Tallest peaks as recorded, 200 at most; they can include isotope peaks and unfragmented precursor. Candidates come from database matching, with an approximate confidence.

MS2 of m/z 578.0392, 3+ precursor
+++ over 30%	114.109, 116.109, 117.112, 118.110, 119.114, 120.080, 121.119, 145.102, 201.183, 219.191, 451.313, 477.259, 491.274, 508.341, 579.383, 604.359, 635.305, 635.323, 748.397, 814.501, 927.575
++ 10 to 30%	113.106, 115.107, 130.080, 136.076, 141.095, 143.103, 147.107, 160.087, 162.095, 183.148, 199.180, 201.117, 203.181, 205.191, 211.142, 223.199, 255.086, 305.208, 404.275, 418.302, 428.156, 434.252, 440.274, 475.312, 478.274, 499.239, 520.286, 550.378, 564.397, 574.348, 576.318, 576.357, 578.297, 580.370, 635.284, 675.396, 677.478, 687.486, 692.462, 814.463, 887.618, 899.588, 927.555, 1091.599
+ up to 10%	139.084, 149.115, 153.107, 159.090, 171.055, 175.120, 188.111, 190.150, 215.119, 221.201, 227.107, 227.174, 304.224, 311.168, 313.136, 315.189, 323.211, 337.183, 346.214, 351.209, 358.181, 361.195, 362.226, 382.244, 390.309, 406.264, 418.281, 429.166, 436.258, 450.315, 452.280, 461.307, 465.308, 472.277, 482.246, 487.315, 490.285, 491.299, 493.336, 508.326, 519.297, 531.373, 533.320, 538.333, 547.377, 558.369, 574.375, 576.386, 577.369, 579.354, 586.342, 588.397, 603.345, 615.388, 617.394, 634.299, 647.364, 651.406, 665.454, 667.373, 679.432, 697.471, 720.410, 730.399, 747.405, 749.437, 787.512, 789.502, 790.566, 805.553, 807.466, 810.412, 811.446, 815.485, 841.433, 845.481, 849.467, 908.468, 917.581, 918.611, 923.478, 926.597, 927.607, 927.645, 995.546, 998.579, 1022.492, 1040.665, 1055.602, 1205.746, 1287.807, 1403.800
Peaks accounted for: 451.313 y1+ +K(+304.21); 508.341 y2+ +G; 692.462 y4+ +LA; 805.553 y5+ +I; 918.611 y6+ +I; 434.252 b1+ +(+304.21)-E; 491.274 b2+ +G; 604.359 b3+ +I; 814.501 b5+ +PL; 927.575 b6+ +I; 1040.665 b7+ +I; 586.342 b3-H2O+; 406.264 a1+; 576.357 a3+; 899.588 a6+; 113.106 tag reporter; 114.109 tag reporter; 115.107 tag reporter; 116.109 tag reporter; 117.112 tag reporter; 118.110 tag reporter; 119.114 tag reporter; 121.119 tag reporter
Peptide: (+304.21)-EGIPLIILAGK(+304.21) [99%]
Mods: an iTRAQ 8-plex tag on the N-terminus and an iTRAQ 8-plex tag on K11
Chemical formula: C67[13C]14H142N18[15N]2O20
Theoretical neutral mass: 1731.1120 Da
Backbone bonds with an ion: 8 of 10
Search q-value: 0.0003
Protein: Iron-responsive element-binding protein 2 (Ireb2, Q811J3)
Observed mass: 1731.096 Da

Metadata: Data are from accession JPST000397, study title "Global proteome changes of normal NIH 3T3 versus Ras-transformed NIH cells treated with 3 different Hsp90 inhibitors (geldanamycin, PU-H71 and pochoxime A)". The sample material stems from Mus musculus. The sample: material: cultured fibroblast cells; time: 24 h treatment; medium: DMEM with 10% fetal bovine serum; mixed in run: normal NIH-3T3 and Ras-transformed NIH-3T3 cells treated with vehicle (DMSO), geldanamycin, PU-H71 or pochoxime A. The proteins were cleaved with trypsin. Instrument for these spectra: TripleTOF 5600.